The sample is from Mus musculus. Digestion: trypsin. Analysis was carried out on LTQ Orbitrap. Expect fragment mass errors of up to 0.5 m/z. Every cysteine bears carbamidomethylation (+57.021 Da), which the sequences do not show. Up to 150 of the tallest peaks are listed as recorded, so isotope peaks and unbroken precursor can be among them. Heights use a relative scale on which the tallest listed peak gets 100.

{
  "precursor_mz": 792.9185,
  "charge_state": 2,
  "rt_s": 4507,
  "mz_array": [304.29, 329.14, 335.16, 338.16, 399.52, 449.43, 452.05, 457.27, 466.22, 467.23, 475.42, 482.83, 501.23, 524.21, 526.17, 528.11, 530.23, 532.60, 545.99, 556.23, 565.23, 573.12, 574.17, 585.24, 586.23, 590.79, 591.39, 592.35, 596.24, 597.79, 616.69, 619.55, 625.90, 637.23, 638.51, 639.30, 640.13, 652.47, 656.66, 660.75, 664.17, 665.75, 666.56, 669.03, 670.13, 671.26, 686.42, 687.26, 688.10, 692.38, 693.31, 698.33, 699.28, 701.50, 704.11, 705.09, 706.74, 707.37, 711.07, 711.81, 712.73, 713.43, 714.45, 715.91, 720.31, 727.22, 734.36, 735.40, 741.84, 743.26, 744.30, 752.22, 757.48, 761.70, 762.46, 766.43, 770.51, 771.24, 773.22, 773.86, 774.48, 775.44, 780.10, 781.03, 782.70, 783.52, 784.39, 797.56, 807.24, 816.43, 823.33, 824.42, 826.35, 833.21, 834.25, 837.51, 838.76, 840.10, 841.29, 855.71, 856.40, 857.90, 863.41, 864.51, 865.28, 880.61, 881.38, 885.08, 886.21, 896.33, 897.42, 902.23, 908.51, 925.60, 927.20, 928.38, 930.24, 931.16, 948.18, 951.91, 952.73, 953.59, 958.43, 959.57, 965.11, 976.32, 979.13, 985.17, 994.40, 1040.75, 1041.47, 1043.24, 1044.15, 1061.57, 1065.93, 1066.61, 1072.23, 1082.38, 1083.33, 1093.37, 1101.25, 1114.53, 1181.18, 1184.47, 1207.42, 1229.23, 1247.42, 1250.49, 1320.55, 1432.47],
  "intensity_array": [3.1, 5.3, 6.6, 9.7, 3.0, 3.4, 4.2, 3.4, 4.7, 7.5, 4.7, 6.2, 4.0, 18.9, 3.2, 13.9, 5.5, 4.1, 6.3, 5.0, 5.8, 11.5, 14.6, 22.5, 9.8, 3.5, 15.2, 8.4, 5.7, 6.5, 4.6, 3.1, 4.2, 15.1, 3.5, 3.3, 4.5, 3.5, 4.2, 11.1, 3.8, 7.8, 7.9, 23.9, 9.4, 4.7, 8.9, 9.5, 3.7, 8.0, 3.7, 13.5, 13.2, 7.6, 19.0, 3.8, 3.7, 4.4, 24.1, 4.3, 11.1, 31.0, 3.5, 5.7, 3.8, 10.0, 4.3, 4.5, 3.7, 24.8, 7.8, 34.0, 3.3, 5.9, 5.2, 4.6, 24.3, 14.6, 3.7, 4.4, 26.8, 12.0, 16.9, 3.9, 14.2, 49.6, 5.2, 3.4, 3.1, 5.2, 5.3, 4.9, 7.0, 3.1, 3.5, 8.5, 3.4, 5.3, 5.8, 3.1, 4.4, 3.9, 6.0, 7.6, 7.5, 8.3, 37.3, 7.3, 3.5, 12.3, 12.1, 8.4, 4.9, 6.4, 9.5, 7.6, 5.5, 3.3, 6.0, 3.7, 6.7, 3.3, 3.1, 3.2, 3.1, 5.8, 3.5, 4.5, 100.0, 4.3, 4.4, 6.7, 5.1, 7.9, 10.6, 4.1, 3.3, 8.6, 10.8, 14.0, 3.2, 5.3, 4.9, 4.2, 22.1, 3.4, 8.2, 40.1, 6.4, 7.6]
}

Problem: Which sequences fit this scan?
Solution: YTLNVLEDLGEGQK[Label:13C(6)]
How sure: 99%
Could also be: none in contention

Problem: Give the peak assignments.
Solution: 994.40 is y9, 783.52 is parent-H2O^2+, 881.38 is y8, 752.22 is y7, 1207.42 is y11, 704.11 is b6, 524.21 is y5, 591.39 is b5, 637.23 is y6, 574.17 is b5-NH3, 1093.37 is y10, 573.12 is b5-H2O, 660.75 is y12^2+, 338.16 is y3, 687.26 is b6-NH3, 686.42 is b6-H2O, 1247.42 is b11, 1061.57 is b9, 1432.47 is b13, 467.23 is y4, 1320.55 is y12, 734.36 is y7-H2O, 705.09 is b6 13C, 688.10 is b6-NH3 13C, 833.21 is b7

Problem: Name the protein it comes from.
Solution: Plastin-3 (Pls3, Q99K51), residues 505 to 518.

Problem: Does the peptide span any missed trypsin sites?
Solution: Missed cleavages: none.